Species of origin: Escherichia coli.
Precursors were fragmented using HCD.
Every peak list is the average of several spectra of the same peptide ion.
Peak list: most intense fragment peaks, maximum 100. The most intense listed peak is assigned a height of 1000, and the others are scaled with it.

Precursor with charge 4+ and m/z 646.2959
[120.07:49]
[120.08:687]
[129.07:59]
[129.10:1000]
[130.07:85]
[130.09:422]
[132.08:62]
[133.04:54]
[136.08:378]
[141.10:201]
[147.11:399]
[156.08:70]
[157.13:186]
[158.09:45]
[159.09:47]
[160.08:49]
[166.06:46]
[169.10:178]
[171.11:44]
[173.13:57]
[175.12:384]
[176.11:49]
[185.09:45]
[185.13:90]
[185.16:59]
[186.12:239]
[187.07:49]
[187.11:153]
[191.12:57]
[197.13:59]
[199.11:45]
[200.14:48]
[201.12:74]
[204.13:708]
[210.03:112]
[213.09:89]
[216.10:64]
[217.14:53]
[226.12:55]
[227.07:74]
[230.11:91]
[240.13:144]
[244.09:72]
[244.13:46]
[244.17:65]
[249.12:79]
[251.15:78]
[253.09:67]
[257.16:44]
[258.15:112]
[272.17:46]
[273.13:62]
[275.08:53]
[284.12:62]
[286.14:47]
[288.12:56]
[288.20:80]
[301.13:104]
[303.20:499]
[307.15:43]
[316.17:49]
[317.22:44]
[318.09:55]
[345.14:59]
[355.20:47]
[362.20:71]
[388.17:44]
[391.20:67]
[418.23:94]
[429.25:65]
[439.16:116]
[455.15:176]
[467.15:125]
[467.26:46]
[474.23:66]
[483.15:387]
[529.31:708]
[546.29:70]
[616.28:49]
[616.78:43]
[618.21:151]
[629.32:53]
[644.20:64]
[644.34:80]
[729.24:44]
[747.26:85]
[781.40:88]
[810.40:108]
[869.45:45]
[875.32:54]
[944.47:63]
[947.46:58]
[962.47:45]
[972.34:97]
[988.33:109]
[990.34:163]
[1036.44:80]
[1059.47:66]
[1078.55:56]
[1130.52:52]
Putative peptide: EKINC[Carbamidomethyl]FEDPAFTADYHDPEKR [secure]
Modified residues: carbamidomethylation on C5 | Molecular formula: C113H164N30O38S | Theoretical neutral mass: 2581.1544 Da | Explained intensity: 27% | Bonds covered: 9 of 20 | Source protein: 2-methylcitrate dehydratase (prpD, P77243) | Residues the ladder does not order: E1-K2, I3-D8, P9-F11, A13-D14, P18-K20
Fragment assignments: imm F at 120.08, imm C(cam) at 133.04, imm Y at 136.08, y1-NH3 at 158.09, y1 at 175.12, b2-H2O at 240.13, b2 at 258.15, int. DPA at 284.12, int. TAD at 288.12, int. PAF at 316.17, int. PEK at 355.20, int. INC[Carbamidomethyl] at 388.17, y6++ at 391.20, b4-H2O at 467.26, y4 at 529.31, y10++ at 616.28, y10++ isotope at 616.78, y5 at 644.34, y6 at 781.40, y7 at 944.47, b8 at 1036.44, y9 at 1130.52